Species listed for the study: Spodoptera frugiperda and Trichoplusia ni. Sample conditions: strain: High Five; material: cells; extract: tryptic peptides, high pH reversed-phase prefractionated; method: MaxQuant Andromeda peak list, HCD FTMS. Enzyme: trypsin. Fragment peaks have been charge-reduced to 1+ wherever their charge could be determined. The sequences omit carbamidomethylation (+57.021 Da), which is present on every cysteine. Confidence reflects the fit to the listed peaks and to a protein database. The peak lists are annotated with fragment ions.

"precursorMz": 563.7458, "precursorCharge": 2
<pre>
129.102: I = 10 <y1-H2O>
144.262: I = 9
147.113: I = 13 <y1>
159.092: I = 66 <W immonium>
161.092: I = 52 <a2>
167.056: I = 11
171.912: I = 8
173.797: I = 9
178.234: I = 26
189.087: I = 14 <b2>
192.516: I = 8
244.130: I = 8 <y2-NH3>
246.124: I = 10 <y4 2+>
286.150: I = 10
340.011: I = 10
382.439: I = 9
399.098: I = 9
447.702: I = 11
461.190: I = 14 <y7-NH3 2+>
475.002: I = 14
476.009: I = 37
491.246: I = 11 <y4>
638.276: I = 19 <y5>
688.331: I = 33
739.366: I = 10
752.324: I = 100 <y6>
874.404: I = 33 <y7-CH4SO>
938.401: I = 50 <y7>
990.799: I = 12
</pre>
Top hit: TSWNM(+15.99)TENK
ID confidence: confident, 99%
Alternative assignments: none
Formula: C46H71N13O18S | Mass error: +0.9 ppm | Cleavages seen: 5 of 8 | From protein: ubiquitinyl hydrolase 1 (LOC113501340, A0A7E5WC24) | Protein positions: 390-398 | Taxon: Trichoplusia ni | Observed mass: 1125.477 Da | Stretches of unproven order: T1-S2, T6-N8